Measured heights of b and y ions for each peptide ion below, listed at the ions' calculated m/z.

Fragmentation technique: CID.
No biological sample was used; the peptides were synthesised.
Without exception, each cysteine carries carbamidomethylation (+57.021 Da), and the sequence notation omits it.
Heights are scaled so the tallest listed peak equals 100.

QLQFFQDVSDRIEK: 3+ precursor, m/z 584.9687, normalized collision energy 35
242.150/2 b2
273.174/5 y4 2+
276.155/1 y2
330.687/1 y5 2+
370.208/1 b3
374.203/2 y6 2+
389.239/1 y3
423.738/12 y7 2+
481.251/6 y8 2+
517.277/1 b4
545.280/30 y9 2+
545.341/30 y4
618.815/38 y10 2+
660.367/1 y5
664.345/1 b5
692.349/100 y11 2+
739.375/1 b12 2+
747.400/4 y6
756.378/36 y12 2+
792.404/1 b6
803.897/1 b13 2+
812.920/1 y13 2+
846.468/1 y7
907.431/1 b7
961.495/1 y8
1006.499/1 b8
1208.558/1 b10

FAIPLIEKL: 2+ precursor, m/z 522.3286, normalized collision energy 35
219.113/29 b2
260.197/5 y2
332.197/31 b3
356.734/5 y6 2+
389.239/4 y3
413.276/17 y7 2+
429.250/3 b4
456.781/82 b8 2+
502.324/5 y4
542.334/2 b5
615.408/2 y5
655.418/3 b6
712.460/100 y6
784.460/11 b7
825.544/13 y7
896.582/1 y8
912.555/18 b8

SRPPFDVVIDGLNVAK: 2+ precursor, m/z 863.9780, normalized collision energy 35
244.140/3 b2
317.218/3 y3
341.193/1 b3
415.243/1 y8 2+
431.261/6 y4
438.246/2 b4
449.743/3 b8 2+
506.285/4 b9 2+
514.311/2 y10 2+
544.345/2 y5
585.314/5 b5
592.309/9 b11 2+
601.367/62 y6
645.359/2 y12 2+
648.851/12 b12 2+
700.341/86 b6
705.872/21 b13 2+
716.394/15 y7
742.411/18 y14 2+
755.407/28 b14 2+
790.925/10 b15 2+
799.410/21 b7
820.462/5 y15 2+
829.478/10 y8
898.478/19 b8
928.546/5 y9
1011.562/28 b9
1027.615/61 y10
1126.589/100 b10
1142.642/3 y11
1183.611/11 b11
1289.710/1 y12
1296.695/14 b12
1386.763/1 y13
1410.738/14 b13
1483.816/29 y14
1509.806/20 b14
1580.843/14 b15

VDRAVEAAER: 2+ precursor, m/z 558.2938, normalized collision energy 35
175.119/7 y1
215.103/1 b2
271.158/1 b5 2+
288.143/1 y5 2+
304.162/1 y2
335.680/1 b6 2+
371.198/5 b7 2+
371.204/5 b3
375.199/1 y3
406.717/1 b8 2+
442.241/5 b4
446.236/18 y4
451.246/100 y8 2+
471.238/1 b9 2+
508.760/2 y9 2+
541.309/3 b5
575.278/6 y5
670.352/16 b6
674.347/6 y6
741.389/3 b7
745.384/14 y7
812.426/7 b8
901.485/1 y8
941.469/18 b9